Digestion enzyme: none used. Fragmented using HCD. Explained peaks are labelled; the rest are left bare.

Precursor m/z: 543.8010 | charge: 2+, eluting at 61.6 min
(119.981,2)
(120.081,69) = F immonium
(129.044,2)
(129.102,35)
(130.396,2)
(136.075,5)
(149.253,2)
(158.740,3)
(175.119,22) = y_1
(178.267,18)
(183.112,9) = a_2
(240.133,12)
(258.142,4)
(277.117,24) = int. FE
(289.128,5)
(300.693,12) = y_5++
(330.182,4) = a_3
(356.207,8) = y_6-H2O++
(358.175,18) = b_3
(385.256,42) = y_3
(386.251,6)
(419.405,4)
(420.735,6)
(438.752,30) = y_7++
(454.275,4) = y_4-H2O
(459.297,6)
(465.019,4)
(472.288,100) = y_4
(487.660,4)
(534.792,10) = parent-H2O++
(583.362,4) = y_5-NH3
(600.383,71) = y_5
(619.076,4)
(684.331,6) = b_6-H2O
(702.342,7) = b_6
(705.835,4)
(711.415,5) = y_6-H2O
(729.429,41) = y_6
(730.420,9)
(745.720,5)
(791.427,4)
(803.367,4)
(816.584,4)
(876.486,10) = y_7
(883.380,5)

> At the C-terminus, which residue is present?
Residue: arginine (R).

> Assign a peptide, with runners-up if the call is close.
[Gln->pyro-Glu]-QVFEKSPLR 99%

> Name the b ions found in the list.
b3 and b6.